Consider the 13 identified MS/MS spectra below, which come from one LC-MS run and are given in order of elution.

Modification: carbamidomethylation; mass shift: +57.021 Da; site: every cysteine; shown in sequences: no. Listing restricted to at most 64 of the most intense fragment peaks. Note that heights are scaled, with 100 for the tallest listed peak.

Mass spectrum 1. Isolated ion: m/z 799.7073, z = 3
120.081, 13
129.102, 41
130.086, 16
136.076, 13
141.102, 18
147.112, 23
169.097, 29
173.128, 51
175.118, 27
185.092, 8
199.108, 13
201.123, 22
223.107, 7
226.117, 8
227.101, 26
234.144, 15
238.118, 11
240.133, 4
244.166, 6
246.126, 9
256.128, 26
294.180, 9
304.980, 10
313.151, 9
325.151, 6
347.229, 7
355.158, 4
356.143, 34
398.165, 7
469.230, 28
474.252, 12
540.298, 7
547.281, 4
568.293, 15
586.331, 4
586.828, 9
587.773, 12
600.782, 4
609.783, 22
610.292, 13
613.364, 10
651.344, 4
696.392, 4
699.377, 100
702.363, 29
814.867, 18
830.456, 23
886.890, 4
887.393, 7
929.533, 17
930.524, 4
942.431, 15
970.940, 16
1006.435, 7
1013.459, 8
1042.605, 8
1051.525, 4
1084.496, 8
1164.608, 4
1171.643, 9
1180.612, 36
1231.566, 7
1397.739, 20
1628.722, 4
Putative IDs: {"ISPASPAGSPNADFAAHEESLGDR at M+1": "90%"}
Monoisotopic mass: 2395.1040 Da
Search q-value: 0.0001
Organism: Mus musculus
Order taken from the database: I1-S2, P3-S5, P6-A7, G8-S9, P10-D13, H17-E19, S20-D23
Marked peaks:
- 175.12: y1+
- 547.28: y5+
- 942.43: y8+
- 1013.46: y9+
- 1084.50: y10+
- 1231.57: y11+
- 1628.72: y15+
- 814.87: y15++
- 886.89: y17++
- 970.94: y19++
- 201.12: b2+
- 173.13: a2+
- 226.12: int(PAG)
- 238.12: int(SPA-H2O)
- 256.13: int(SPA)
- 313.15: int(SPAG)
- 398.17: int(PNAD)
- 120.08: F immonium
- 887.39: y17++ isotope

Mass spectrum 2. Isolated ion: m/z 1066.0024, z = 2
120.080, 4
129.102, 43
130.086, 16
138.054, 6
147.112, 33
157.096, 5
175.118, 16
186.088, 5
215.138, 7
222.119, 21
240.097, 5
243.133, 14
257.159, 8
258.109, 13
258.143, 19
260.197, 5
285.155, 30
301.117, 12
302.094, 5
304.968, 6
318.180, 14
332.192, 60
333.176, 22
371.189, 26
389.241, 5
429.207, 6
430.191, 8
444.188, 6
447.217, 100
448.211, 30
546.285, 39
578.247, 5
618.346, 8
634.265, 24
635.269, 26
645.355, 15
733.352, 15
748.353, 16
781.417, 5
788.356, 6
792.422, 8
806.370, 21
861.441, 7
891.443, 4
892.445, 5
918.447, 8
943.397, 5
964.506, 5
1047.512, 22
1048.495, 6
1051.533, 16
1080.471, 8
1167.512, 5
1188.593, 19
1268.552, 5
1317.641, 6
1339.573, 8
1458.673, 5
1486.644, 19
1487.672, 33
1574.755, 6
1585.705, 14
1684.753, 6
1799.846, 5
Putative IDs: {"IEQWEQEHSTAFVVN(deam)GQK": "95%"}
Monoisotopic mass: 2130.0018 Da
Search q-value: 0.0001
Organism: Mus musculus
Order taken from the database: I1-E2, E5-Q6, G16-Q17
Marked peaks:
- 147.11: y1+
- 332.19: y3+
- 447.22: y4+
- 546.29: y5+
- 645.36: y6+
- 792.42: y7+
- 964.51: y9+
- 1051.53: y10+
- 1188.59: y11+
- 1317.64: y12+
- 1574.76: y14+
- 243.13: b2+
- 371.19: b3+
- 1080.47: b8+
- 1167.51: b9+
- 1268.55: b10+
- 1339.57: b11+
- 1486.64: b12+
- 1585.71: b13+
- 129.10: y1-H2O+
- 130.09: y1-NH3+
- 257.16: y2-H2O+
- 258.14: y2-NH3+
- 429.21: y4-H2O+
- 430.19: y4-NH3+
- 215.14: a2+
- 186.09: int(GQ)
- 240.10: int(EQ-H2O)
- 258.11: int(EQ)
- 318.18: int(AFV)
- 444.19: int(EQW)
- 120.08: F immonium

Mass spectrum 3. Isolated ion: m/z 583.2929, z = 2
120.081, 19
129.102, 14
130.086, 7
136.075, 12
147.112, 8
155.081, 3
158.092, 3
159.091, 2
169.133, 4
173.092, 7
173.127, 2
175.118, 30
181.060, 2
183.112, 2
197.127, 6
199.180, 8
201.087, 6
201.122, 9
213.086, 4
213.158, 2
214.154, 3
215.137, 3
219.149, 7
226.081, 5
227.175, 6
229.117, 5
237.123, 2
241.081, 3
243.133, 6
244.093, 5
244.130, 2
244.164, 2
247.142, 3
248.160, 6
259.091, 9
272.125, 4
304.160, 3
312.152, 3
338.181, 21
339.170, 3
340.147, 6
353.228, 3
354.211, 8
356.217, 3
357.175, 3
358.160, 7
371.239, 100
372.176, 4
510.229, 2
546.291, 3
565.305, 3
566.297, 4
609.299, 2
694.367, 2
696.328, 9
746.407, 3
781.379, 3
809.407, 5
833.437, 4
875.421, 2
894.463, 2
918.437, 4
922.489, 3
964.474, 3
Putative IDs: {"QN(deam)LLSVGDYR": "98%"}
Monoisotopic mass: 1164.5775 Da
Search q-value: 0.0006
Order taken from the database: Q1-N2, G7-D8
Marked peaks:
- 175.12: y1+
- 338.18: y2+
- 510.23: y4+
- 609.30: y5+
- 696.33: y6+
- 809.41: y7+
- 922.49: y8+
- 244.09: b2+
- 357.18: b3+
- 158.09: y1-NH3+
- 226.08: b2-H2O+
- 340.15: b3-NH3+
- 244.13: int(SVG)
- 272.13: int(VGD)
- 136.08: Y immonium

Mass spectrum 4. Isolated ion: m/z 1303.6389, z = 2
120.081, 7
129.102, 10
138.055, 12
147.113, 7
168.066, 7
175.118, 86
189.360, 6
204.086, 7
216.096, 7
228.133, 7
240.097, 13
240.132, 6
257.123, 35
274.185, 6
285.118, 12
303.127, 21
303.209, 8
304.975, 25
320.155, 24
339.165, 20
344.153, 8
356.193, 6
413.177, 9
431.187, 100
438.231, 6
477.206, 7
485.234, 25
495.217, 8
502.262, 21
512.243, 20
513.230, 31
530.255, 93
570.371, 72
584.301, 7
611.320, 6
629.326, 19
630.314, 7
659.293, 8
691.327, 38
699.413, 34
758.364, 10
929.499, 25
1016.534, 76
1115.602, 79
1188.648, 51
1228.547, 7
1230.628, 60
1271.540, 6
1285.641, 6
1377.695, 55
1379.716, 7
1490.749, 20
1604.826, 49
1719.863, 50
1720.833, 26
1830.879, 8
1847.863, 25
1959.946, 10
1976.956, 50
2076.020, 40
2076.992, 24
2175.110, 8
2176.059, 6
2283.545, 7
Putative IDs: {"SSQQVVEQDNLFDVSTEEGPIKR at M+1": "99%"}
Monoisotopic mass: 2604.2667 Da
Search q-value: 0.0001
Organism: Mus musculus
Order taken from the database: S1-Q3, N10-L11, T16-E17, G19-K22
Marked peaks:
- 175.12: y1+
- 570.37: y5+
- 699.41: y6+
- 929.50: y8+
- 1016.53: y9+
- 1115.60: y10+
- 1230.63: y11+
- 1377.70: y12+
- 1604.83: y14+
- 1719.86: y15+
- 1976.96: y17+
- 2076.02: y18+
- 303.13: b3+
- 431.19: b4+
- 530.26: b5+
- 629.33: b6+
- 758.36: b7+
- 1830.88: y16-NH3+
- 285.12: b3-H2O+
- 413.18: b4-H2O+
- 512.24: b5-H2O+
- 513.23: b5-NH3+
- 502.26: a5+
- 216.10: int(SQ)
- 228.13: int(QV)
- 257.12: int(QQ)
- 344.15: int(SQQ)
- 356.19: int(QQV)
- 120.08: F immonium

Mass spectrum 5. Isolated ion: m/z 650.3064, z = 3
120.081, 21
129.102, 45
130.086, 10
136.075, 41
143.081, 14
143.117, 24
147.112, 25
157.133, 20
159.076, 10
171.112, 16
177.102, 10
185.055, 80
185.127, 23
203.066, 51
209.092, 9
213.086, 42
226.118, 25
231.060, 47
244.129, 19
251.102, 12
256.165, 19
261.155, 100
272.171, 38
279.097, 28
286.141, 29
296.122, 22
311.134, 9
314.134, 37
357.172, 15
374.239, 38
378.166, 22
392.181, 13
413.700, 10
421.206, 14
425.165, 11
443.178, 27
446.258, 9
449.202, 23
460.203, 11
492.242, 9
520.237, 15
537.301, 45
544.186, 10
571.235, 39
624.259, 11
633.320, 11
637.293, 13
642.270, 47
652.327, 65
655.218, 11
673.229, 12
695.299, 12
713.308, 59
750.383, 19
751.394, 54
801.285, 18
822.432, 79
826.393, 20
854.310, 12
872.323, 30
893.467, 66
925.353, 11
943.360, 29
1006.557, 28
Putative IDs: {"DDPDTEQAALAAVDYINK": "99%"}
Monoisotopic mass: 1947.9062 Da
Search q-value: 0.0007
Organism: Bos taurus
Order taken from the database: P3-T5
Marked peaks:
- 147.11: y1+
- 261.16: y2+
- 374.24: y3+
- 537.30: y4+
- 652.33: y5+
- 751.39: y6+
- 822.43: y7+
- 893.47: y8+
- 1006.56: y9+
- 231.06: b2+
- 544.19: b5+
- 673.23: b6+
- 801.29: b7+
- 872.32: b8+
- 943.36: b9+
- 129.10: y1-H2O+
- 130.09: y1-NH3+
- 244.13: y2-NH3+
- 655.22: b6-H2O+
- 854.31: b8-H2O+
- 925.35: b9-H2O+
- 203.07: a2+
- 143.08: int(AA)
- 143.12: int(AV-CO)
- 157.13: int(AL-CO)
- 171.11: int(AV)
- 185.13: int(AL)
- 213.09: int(DP)
- 251.10: int(DY-CO)
- 256.17: int(AAL)
- 279.10: int(DY)
- 286.14: int(AVD)
- 296.12: int(PDT-H2O)
- 314.13: int(PDT)
- 378.17: int(VDY)
- 392.18: int(DYI)
- 443.18: int(PDTE)
- 449.20: int(AVDY)
- 571.24: int(PDTEQ)
- 642.27: int(PDTEQA)
- 136.08: Y immonium

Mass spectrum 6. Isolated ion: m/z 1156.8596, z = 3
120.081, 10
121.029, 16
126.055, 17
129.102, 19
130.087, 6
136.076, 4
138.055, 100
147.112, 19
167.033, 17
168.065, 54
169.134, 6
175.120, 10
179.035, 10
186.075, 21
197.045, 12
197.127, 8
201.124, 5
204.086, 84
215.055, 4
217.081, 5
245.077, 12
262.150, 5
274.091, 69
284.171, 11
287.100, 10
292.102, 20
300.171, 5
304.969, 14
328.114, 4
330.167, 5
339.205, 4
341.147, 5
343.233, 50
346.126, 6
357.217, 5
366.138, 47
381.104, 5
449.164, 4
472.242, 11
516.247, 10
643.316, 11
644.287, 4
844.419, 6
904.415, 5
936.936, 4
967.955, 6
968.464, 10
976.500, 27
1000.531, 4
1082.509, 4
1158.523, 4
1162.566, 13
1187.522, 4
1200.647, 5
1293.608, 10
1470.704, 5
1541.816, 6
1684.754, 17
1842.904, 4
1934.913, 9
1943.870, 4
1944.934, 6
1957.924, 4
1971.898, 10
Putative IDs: {"GNDETIGFEDILNDPSQSELMGEPHVMVEHK at M+1": "90%"}
Monoisotopic mass: 3466.5657 Da
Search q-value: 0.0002
Organism: Mus musculus
Order taken from the database: G1-D3, E4-L12, N13-D14, P15-L20, G22-E23, P24-V26, M27-E29
Marked peaks:
- 147.11: y1+
- 284.17: y2+
- 643.32: y5+
- 976.50: y8+
- 1162.57: y10+
- 1293.61: y11+
- 1934.91: y17+
- 967.96: y17++
- 1082.51: y19++
- 287.10: b3+
- 129.10: y1-H2O+
- 130.09: y1-NH3+
- 120.08: F immonium
- 968.46: y17++ isotope

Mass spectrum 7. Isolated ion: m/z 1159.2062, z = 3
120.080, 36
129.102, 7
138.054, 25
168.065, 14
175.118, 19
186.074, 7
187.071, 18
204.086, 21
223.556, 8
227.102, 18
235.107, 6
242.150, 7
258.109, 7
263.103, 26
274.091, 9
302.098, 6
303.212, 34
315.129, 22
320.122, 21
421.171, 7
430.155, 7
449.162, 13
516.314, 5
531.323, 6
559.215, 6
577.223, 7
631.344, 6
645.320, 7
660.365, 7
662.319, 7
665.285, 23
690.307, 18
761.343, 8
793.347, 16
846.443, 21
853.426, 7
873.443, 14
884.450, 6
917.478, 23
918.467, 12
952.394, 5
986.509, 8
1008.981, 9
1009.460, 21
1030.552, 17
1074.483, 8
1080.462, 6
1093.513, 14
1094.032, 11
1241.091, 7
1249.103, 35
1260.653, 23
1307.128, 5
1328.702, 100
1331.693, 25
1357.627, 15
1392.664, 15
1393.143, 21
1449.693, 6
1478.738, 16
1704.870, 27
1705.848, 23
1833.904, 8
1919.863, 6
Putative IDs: {"FDGEQLATDPVDHTDQPEFATELAWEIDRK at M+2": "98%"}
Monoisotopic mass: 3472.6059 Da
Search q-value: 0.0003
Organism: Mus musculus
Order taken from the database: F1-D2, T8-D9, V11-D12, H13-Q16, P17-E18, T21-E22, I27-D28, R29-K30
Marked peaks:
- 303.21: y2+
- 531.32: y4+
- 660.37: y5+
- 846.44: y6+
- 917.48: y7+
- 1030.55: y8+
- 1260.65: y10+
- 1331.69: y11+
- 1478.74: y12+
- 1704.87: y14+
- 1093.51: y18++
- 1249.10: y21++
- 1392.66: y24++
- 263.10: b2+
- 320.12: b3+
- 449.16: b4+
- 577.22: b5+
- 690.31: b6+
- 761.34: b7+
- 1074.48: b10+
- 129.10: y1-H2O+
- 559.22: b5-H2O+
- 235.11: a2+
- 421.17: a4+
- 187.07: int(GE)
- 227.10: int(PE)
- 242.15: int(QL)
- 258.11: int(EQ)
- 302.10: int(DGE)
- 315.13: int(GEQ)
- 430.16: int(DGEQ)
- 665.29: int(PVDHTD)
- 120.08: F immonium

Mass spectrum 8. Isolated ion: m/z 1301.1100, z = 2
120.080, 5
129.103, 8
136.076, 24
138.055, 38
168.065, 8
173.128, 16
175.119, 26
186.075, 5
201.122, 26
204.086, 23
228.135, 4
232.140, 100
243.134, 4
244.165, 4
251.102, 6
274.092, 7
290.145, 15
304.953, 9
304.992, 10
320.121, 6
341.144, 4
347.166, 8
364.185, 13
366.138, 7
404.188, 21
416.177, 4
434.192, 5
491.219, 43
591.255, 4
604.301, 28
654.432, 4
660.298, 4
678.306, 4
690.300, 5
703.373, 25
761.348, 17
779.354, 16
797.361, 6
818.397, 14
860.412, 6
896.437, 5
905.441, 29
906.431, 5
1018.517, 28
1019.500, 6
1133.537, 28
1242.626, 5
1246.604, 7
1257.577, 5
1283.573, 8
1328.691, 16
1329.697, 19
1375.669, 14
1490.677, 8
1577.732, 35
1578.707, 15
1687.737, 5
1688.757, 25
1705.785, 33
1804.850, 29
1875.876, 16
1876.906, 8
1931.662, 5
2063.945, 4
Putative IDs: {"TVYSSSTAVQSDEIDLSDVLSGN(deam)GR": "99%"}
Monoisotopic mass: 2600.2089 Da
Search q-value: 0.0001
Organism: Mus musculus
Order taken from the database: T1-V2, S6-T7
Marked peaks:
- 175.12: y1+
- 232.14: y2+
- 347.17: y3+
- 404.19: y4+
- 491.22: y5+
- 604.30: y6+
- 703.37: y7+
- 818.40: y8+
- 905.44: y9+
- 1018.52: y10+
- 1133.54: y11+
- 1246.60: y12+
- 1375.67: y13+
- 1490.68: y14+
- 1577.73: y15+
- 1705.79: y16+
- 1804.85: y17+
- 1875.88: y18+
- 2063.95: y20+
- 201.12: b2+
- 364.19: b3+
- 797.36: b8+
- 896.44: b9+
- 1688.76: y16-NH3+
- 779.35: b8-H2O+
- 173.13: a2+
- 228.14: int(VQ)
- 243.13: int(EI)
- 251.10: int(YS)
- 136.08: Y immonium

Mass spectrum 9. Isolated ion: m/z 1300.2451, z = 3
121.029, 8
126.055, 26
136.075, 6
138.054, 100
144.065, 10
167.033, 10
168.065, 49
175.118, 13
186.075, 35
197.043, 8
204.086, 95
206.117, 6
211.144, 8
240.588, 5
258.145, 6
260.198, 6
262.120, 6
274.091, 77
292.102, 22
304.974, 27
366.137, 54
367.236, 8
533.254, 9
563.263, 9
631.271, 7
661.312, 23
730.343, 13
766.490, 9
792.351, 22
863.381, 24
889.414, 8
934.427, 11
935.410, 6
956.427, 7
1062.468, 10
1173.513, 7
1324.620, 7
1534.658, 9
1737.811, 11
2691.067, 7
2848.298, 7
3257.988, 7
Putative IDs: {"LPSMSDVPEETLSSETAMETDLTDQQQAAMQQEEK at M+1": "90%"}
Monoisotopic mass: 3896.7126 Da
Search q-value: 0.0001
Organism: Mus musculus
Order taken from the database: L1-P2, S3-D6, P8-E9, E10-L22, T23-Q26, Q32-K35
Marked peaks:
- 533.25: y4+
- 661.31: y5+
- 792.35: y6+
- 863.38: y7+
- 934.43: y8+
- 1062.47: y9+
- 1534.66: y13+
- 211.14: b2+
- 631.27: b6+
- 730.34: b7+
- 956.43: b9+
- 258.15: y2-H2O+
- 1173.51: y10-NH3+

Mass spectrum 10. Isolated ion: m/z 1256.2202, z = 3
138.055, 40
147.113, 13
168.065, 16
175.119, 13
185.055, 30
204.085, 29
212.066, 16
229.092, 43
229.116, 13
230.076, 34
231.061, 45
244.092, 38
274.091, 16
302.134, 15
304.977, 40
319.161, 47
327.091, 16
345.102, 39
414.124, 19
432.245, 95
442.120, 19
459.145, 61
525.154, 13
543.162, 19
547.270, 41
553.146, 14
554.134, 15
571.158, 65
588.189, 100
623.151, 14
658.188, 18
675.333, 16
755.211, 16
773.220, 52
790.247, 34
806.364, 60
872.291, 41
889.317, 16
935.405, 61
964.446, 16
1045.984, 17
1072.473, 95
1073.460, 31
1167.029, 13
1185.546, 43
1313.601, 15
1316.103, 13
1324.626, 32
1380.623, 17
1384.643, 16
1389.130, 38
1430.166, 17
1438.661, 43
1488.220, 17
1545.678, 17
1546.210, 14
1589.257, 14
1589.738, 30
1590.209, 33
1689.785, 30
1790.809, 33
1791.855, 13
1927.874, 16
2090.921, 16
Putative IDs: {"DDNNESDVVESLDEIYHTGTFAQIHEMQDLGDK at M+2": "99%"}
Monoisotopic mass: 3763.6432 Da
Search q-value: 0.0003
Organism: Mus musculus
Order taken from the database: S6-D7, S11-D13, E14-I15, G19-F21, G31-D32
Marked peaks:
- 147.11: y1+
- 319.16: y3+
- 432.25: y4+
- 547.27: y5+
- 675.33: y6+
- 806.36: y7+
- 935.41: y8+
- 1072.47: y9+
- 1185.55: y10+
- 1313.60: y11+
- 1384.64: y12+
- 1689.79: y15+
- 1790.81: y16+
- 1927.87: y17+
- 964.45: y17++
- 2090.92: y18+
- 1045.98: y18++
- 1167.03: y20++
- 1324.63: y23++
- 1389.13: y24++
- 1438.66: y25++
- 1488.22: y26++
- 1589.26: y28++
- 231.06: b2+
- 345.10: b3+
- 459.15: b4+
- 588.19: b5+
- 790.25: b7+
- 889.32: b8+
- 1545.68: b27++
- 302.13: y3-NH3+
- 1316.10: y23-NH3++
- 1380.62: y24-NH3++
- 1430.17: y25-NH3++
- 327.09: b3-H2O+
- 442.12: b4-NH3+
- 571.16: b5-NH3+
- 658.19: b6-NH3+
- 773.22: b7-NH3+
- 872.29: b8-NH3+
- 229.09: int(NN)
- 229.12: int(VE)
- 230.08: int(DN)
- 244.09: int(NE)

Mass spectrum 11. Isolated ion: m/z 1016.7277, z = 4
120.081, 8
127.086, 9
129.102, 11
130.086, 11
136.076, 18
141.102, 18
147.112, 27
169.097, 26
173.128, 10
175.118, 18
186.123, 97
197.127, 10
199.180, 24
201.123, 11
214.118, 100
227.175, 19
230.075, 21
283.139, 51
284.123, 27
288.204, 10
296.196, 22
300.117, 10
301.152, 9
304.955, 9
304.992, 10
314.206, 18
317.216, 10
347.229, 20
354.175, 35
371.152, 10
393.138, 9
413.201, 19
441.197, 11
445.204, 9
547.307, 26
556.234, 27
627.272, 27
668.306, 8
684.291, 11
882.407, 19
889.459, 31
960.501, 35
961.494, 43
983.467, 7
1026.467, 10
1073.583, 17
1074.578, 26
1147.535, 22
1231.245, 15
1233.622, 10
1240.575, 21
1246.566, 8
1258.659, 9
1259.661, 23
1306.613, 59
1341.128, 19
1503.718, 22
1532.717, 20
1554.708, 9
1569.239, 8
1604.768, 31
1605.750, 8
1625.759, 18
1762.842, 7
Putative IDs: {"NVSAPADSGQAGPTESLSVLESMAHAGEQEAEQHVTEGLK at M+2": "90%"}
Monoisotopic mass: 4060.8920 Da
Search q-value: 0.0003
Organism: Mus musculus
Order taken from the database: N1-V2, A4-A11, G12-L17, S18-V19, L20-E21, S22-A24, G27-V35, T36-E37, G38-L39
Marked peaks:
- 147.11: y1+
- 317.22: y3+
- 547.31: y5+
- 1554.71: y14+
- 1625.76: y15+
- 1762.84: y16+
- 1026.47: y19++
- 1147.54: y21++
- 1240.58: y23++
- 1532.72: y29++
- 214.12: b2+
- 301.15: b3+
- 129.10: y1-H2O+
- 130.09: y1-NH3+
- 283.14: b3-H2O+
- 284.12: b3-NH3+
- 354.18: b4-H2O+
- 186.12: a2+
- 371.15: int(PADS)
- 556.23: int(PADSGQ)

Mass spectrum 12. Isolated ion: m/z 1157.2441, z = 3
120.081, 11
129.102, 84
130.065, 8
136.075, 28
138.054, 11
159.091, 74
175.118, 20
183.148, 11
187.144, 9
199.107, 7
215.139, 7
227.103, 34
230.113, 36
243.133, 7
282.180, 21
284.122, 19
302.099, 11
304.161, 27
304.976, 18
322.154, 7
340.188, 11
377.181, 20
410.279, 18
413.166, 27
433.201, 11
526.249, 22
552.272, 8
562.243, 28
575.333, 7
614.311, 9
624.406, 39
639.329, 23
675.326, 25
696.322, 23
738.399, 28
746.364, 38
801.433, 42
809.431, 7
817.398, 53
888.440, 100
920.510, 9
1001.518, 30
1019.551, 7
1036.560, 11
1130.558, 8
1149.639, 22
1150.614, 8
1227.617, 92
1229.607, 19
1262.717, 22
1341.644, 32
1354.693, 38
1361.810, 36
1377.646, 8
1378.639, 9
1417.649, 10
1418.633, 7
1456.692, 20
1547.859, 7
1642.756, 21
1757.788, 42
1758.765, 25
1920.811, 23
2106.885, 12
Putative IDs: {"TLKPIAPGEELLVWYN(deam)GEDNPEIAAAIEEER at M+2": "90%"}
Monoisotopic mass: 3466.7144 Da
Organism: Mus musculus
Order taken from the database: T1-L2, K3-A6, P7-E10, G17-E18
Marked peaks:
- 175.12: y1+
- 304.16: y2+
- 433.20: y3+
- 562.24: y4+
- 675.33: y5+
- 746.36: y6+
- 817.40: y7+
- 888.44: y8+
- 1001.52: y9+
- 1130.56: y10+
- 1227.62: y11+
- 614.31: y11++
- 1341.64: y12+
- 1456.69: y13+
- 1642.76: y15+
- 1757.79: y16+
- 1920.81: y17+
- 2106.89: y18+
- 215.14: b2+
- 624.41: b6+
- 1036.56: b10+
- 1149.64: b11+
- 575.33: b11++
- 1262.72: b12+
- 1361.81: b13+
- 1547.86: b14+
- 1019.55: b10-NH3+
- 187.14: a2+
- 199.11: int(PE-CO)
- 227.10: int(PE)
- 243.13: int(EL)
- 282.18: int(PIA)
- 284.12: int(PGE)
- 302.10: int(N(deam)GE)
- 340.19: int(PEI)
- 413.17: int(PGEE)
- 526.25: int(PGEEL)
- 639.33: int(PGEELL)
- 136.08: Y immonium
- 159.09: W immonium

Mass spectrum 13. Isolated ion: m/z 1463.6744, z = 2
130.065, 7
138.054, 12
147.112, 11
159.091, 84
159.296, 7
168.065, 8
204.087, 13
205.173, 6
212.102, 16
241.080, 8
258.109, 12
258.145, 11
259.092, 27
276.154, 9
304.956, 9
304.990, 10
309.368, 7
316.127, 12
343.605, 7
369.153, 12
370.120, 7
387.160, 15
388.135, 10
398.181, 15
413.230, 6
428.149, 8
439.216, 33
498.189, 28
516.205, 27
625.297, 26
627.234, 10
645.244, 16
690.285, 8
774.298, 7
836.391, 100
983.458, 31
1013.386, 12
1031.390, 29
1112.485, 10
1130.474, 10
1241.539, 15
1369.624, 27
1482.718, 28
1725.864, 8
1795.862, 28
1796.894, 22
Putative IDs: {"EAWEEEQEVAELLKEEFPNWYEK at M+1": "99%"}
Monoisotopic mass: 2924.3392 Da
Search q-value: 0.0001
Organism: Mus musculus
Order taken from the database: E1-W3, Q7-E8, A10-L12, P18-N19
Marked peaks:
- 147.11: y1+
- 276.15: y2+
- 439.22: y3+
- 625.30: y4+
- 836.39: y6+
- 983.46: y7+
- 1112.49: y8+
- 1241.54: y9+
- 1369.62: y10+
- 1482.72: y11+
- 1795.86: y14+
- 387.16: b3+
- 516.21: b4+
- 645.24: b5+
- 774.30: b6+
- 1031.39: b8+
- 1130.47: b9+
- 258.15: y2-H2O+
- 369.15: b3-H2O+
- 498.19: b4-H2O+
- 627.23: b5-H2O+
- 1013.39: b8-H2O+
- 212.10: int(PN)
- 241.08: int(EE-H2O)
- 258.11: int(EQ)
- 259.09: int(EE)
- 316.13: int(WE)
- 370.12: int(EEE-H2O)
- 388.14: int(EEE)
- 398.18: int(PNW)
- 690.29: int(PNWYE)
- 159.09: W immonium

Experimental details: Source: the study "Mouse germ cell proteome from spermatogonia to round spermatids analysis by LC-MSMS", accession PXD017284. Source organism: Mus musculus. Sample details: material: male germ cells; fraction: fraction 1. The digesting enzyme was trypsin. Mass spectrometer Q Exactive HF, fragmentation HCD.